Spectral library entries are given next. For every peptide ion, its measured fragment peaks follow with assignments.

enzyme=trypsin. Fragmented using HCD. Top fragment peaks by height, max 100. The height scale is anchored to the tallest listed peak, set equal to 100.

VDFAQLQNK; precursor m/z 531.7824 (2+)
	m/z=102.055 intensity=4
	m/z=120.081 intensity=100 assignment=imm F
	m/z=129.102 intensity=32 assignment=y1-H2O
	m/z=130.086 intensity=15 assignment=y1-NH3
	m/z=143.118 intensity=5
	m/z=147.113 intensity=34 assignment=y1
	m/z=169.097 intensity=23
	m/z=173.128 intensity=96
	m/z=178.318 intensity=4
	m/z=187.108 intensity=43 assignment=a2
	m/z=191.118 intensity=15 assignment=int. FA-CO
	m/z=200.103 intensity=9 assignment=int. AQ
	m/z=201.123 intensity=50
	m/z=215.102 intensity=60 assignment=b2
	m/z=219.113 intensity=15 assignment=int. FA
	m/z=226.118 intensity=6
	m/z=235.108 intensity=11 assignment=int. DF-CO
	m/z=242.150 intensity=8 assignment=int. QL
	m/z=243.109 intensity=3 assignment=int. QN
	m/z=243.134 intensity=3
	m/z=244.129 intensity=7 assignment=y2-NH3
	m/z=260.197 intensity=6
	m/z=261.156 intensity=29 assignment=y2
	m/z=263.102 intensity=10 assignment=int. DF
	m/z=269.124 intensity=3
	m/z=276.170 intensity=6
	m/z=294.181 intensity=45
	m/z=306.677 intensity=3
	m/z=313.187 intensity=5 assignment=int. AQL
	m/z=314.207 intensity=6
	m/z=315.682 intensity=3 assignment=y5++
	m/z=316.165 intensity=5
	m/z=334.140 intensity=8 assignment=int. DFA
	m/z=337.150 intensity=4
	m/z=347.171 intensity=16 assignment=int. FAQ
	m/z=353.182 intensity=4
	m/z=354.177 intensity=4
	m/z=355.161 intensity=3
	m/z=356.193 intensity=3 assignment=int. LQN
	m/z=362.171 intensity=25 assignment=b3
	m/z=370.208 intensity=5 assignment=int. QLQ
	m/z=371.203 intensity=14 assignment=y3-H2O
	m/z=372.188 intensity=23 assignment=y3-NH3
	m/z=387.202 intensity=8
	m/z=389.214 intensity=26 assignment=y3
	m/z=405.213 intensity=6 assignment=a4
	m/z=415.197 intensity=3 assignment=b4-H2O
	m/z=416.222 intensity=3 assignment=y7-NH3++
	m/z=423.224 intensity=3
	m/z=424.735 intensity=10 assignment=y7++
	m/z=433.208 intensity=7 assignment=b4
	m/z=441.246 intensity=3 assignment=int. AQLQ
	m/z=460.255 intensity=7 assignment=int. FAQL
	m/z=462.198 intensity=9 assignment=int. DFAQ
	m/z=467.261 intensity=3
	m/z=467.771 intensity=12
	m/z=471.183 intensity=4
	m/z=485.271 intensity=4 assignment=y4-NH3
	m/z=489.194 intensity=3
	m/z=490.286 intensity=3
	m/z=502.298 intensity=55 assignment=y4
	m/z=523.287 intensity=15
	m/z=528.277 intensity=13
	m/z=536.307 intensity=4
	m/z=561.266 intensity=4 assignment=b5
	m/z=567.251 intensity=4
	m/z=575.282 intensity=7
	m/z=584.267 intensity=4
	m/z=585.252 intensity=3
	m/z=588.313 intensity=4
	m/z=596.304 intensity=3
	m/z=602.277 intensity=4
	m/z=612.346 intensity=14
	m/z=613.330 intensity=28 assignment=y5-NH3
	m/z=630.356 intensity=57 assignment=y5
	m/z=641.361 intensity=21
	m/z=659.371 intensity=3
	m/z=661.351 intensity=22
	m/z=666.356 intensity=3
	m/z=674.351 intensity=3 assignment=b6
	m/z=684.367 intensity=9 assignment=y6-NH3
	m/z=701.393 intensity=89 assignment=y6
	m/z=703.341 intensity=3
	m/z=730.372 intensity=4
	m/z=742.409 intensity=18
	m/z=748.383 intensity=72
	m/z=752.392 intensity=6
	m/z=770.403 intensity=97
	m/z=778.433 intensity=4
	m/z=831.435 intensity=9 assignment=y7-NH3
	m/z=843.456 intensity=5
	m/z=848.461 intensity=89 assignment=y7
	m/z=861.466 intensity=62
	m/z=889.476 intensity=16
	m/z=917.472 intensity=26
	m/z=934.497 intensity=3
	m/z=935.483 intensity=5
	m/z=945.477 intensity=4 assignment=y8-H2O
	m/z=946.463 intensity=8 assignment=y8-NH3
	m/z=963.488 intensity=79 assignment=y8
Est. probability: 0.99

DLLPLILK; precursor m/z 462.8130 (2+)
	m/z=129.102 intensity=3 assignment=y1-H2O
	m/z=130.086 intensity=2 assignment=y1-NH3
	m/z=141.102 intensity=2
	m/z=147.113 intensity=6 assignment=y1
	m/z=156.102 intensity=1
	m/z=178.321 intensity=2
	m/z=183.113 intensity=5
	m/z=183.149 intensity=7 assignment=int. LP-CO
	m/z=184.097 intensity=1
	m/z=199.180 intensity=3 assignment=int. LL-CO
	m/z=201.123 intensity=100 assignment=a2
	m/z=211.144 intensity=27 assignment=int. LP
	m/z=227.175 intensity=2 assignment=int. LL
	m/z=229.118 intensity=49 assignment=b2
	m/z=242.186 intensity=2 assignment=y2-H2O
	m/z=260.197 intensity=12 assignment=y2
	m/z=292.212 intensity=8 assignment=y5++
	m/z=296.197 intensity=1
	m/z=297.181 intensity=1
	m/z=324.228 intensity=36 assignment=int. LLP
	m/z=342.202 intensity=2 assignment=b3
	m/z=348.754 intensity=2 assignment=y6++
	m/z=373.281 intensity=12 assignment=y3
	m/z=409.317 intensity=9
	m/z=437.312 intensity=17 assignment=int. LLPL
	m/z=455.323 intensity=1
	m/z=486.365 intensity=6 assignment=y4
	m/z=522.401 intensity=2
	m/z=550.396 intensity=3
	m/z=565.407 intensity=1
	m/z=583.417 intensity=72 assignment=y5
	m/z=678.491 intensity=2
	m/z=696.501 intensity=31 assignment=y6
Est. probability: 0.90

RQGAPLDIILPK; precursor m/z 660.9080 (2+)
	m/z=119.736 intensity=2
	m/z=129.102 intensity=7 assignment=y1-H2O
	m/z=130.086 intensity=1 assignment=y1-NH3
	m/z=147.113 intensity=8 assignment=y1
	m/z=157.108 intensity=2
	m/z=178.321 intensity=2
	m/z=209.128 intensity=1
	m/z=211.144 intensity=2 assignment=int. PL
	m/z=226.155 intensity=14 assignment=y2-H2O
	m/z=227.139 intensity=1 assignment=y2-NH3
	m/z=244.166 intensity=92 assignment=y2
	m/z=326.171 intensity=1 assignment=int. PLD
	m/z=339.239 intensity=1 assignment=y3-H2O
	m/z=357.250 intensity=16 assignment=y3
	m/z=369.698 intensity=7 assignment=b7++
	m/z=412.243 intensity=2
	m/z=413.226 intensity=3 assignment=b4
	m/z=426.241 intensity=17 assignment=b8++
	m/z=470.334 intensity=2 assignment=y4
	m/z=482.783 intensity=9 assignment=b9++
	m/z=583.418 intensity=6 assignment=y5
	m/z=623.363 intensity=2 assignment=b6
	m/z=652.391 intensity=3 assignment=precursor-NH3++
	m/z=704.393 intensity=1
	m/z=707.438 intensity=1
	m/z=721.363 intensity=2 assignment=b7-NH3
	m/z=738.389 intensity=54 assignment=b7
	m/z=817.476 intensity=1
	m/z=834.447 intensity=1 assignment=b8-NH3
	m/z=851.473 intensity=55 assignment=b8
	m/z=936.562 intensity=11 assignment=a9
	m/z=947.531 intensity=2 assignment=b9-NH3
	m/z=963.573 intensity=2
	m/z=964.557 intensity=49 assignment=b9
	m/z=1032.620 intensity=2
	m/z=1033.647 intensity=2
	m/z=1049.646 intensity=37 assignment=a10
	m/z=1060.614 intensity=3 assignment=b10-NH3
	m/z=1077.641 intensity=100 assignment=b10
	m/z=1192.704 intensity=1
Est. probability: 0.90

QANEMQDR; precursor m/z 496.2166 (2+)
	m/z=99.061 intensity=4
	m/z=99.559 intensity=3
	m/z=100.581 intensity=3
	m/z=101.071 intensity=7 assignment=a1
	m/z=101.322 intensity=4
	m/z=102.419 intensity=3
	m/z=110.071 intensity=7
	m/z=112.002 intensity=4
	m/z=112.091 intensity=4
	m/z=112.854 intensity=4
	m/z=115.515 intensity=4
	m/z=120.038 intensity=4
	m/z=126.821 intensity=4
	m/z=129.102 intensity=8
	m/z=132.522 intensity=5
	m/z=140.633 intensity=5
	m/z=142.938 intensity=10
	m/z=148.507 intensity=17
	m/z=154.097 intensity=10
	m/z=155.081 intensity=9
	m/z=157.133 intensity=14
	m/z=157.930 intensity=4
	m/z=164.920 intensity=8
	m/z=167.216 intensity=5
	m/z=170.943 intensity=5
	m/z=172.177 intensity=5
	m/z=175.119 intensity=21 assignment=y1
	m/z=175.375 intensity=5
	m/z=177.600 intensity=5
	m/z=178.316 intensity=78
	m/z=178.323 intensity=14
	m/z=182.092 intensity=7 assignment=b2-H2O
	m/z=185.128 intensity=6
	m/z=187.069 intensity=8
	m/z=188.090 intensity=5
	m/z=194.071 intensity=5
	m/z=196.942 intensity=5
	m/z=199.669 intensity=7
	m/z=200.103 intensity=5 assignment=b2
	m/z=200.328 intensity=5
	m/z=222.093 intensity=5
	m/z=236.577 intensity=6
	m/z=237.311 intensity=5
	m/z=260.643 intensity=6
	m/z=268.163 intensity=12
	m/z=290.146 intensity=7 assignment=y2
	m/z=297.118 intensity=11 assignment=b3-NH3
	m/z=330.178 intensity=5
	m/z=348.712 intensity=6
	m/z=349.965 intensity=6
	m/z=352.734 intensity=6
	m/z=368.179 intensity=21
	m/z=368.215 intensity=10
	m/z=373.666 intensity=7
	m/z=374.974 intensity=10
	m/z=378.658 intensity=7
	m/z=391.742 intensity=6
	m/z=398.982 intensity=10
	m/z=404.167 intensity=9
	m/z=405.190 intensity=6
	m/z=408.900 intensity=6
	m/z=410.188 intensity=10
	m/z=417.679 intensity=7
	m/z=418.204 intensity=17 assignment=y3
	m/z=418.963 intensity=13
	m/z=425.194 intensity=36
	m/z=436.215 intensity=100
	m/z=438.202 intensity=13
	m/z=447.207 intensity=93
	m/z=460.950 intensity=8
	m/z=477.844 intensity=6
	m/z=478.931 intensity=22
	m/z=487.211 intensity=34 assignment=precursor-H2O++
	m/z=530.267 intensity=11
	m/z=549.243 intensity=20 assignment=y4
	m/z=677.026 intensity=7
	m/z=678.285 intensity=10 assignment=y5
	m/z=691.318 intensity=7
	m/z=691.360 intensity=8
	m/z=792.329 intensity=31 assignment=y6
	m/z=806.390 intensity=11
	m/z=863.368 intensity=11 assignment=y7
	m/z=951.421 intensity=8
	m/z=969.440 intensity=17
Est. probability: 0.99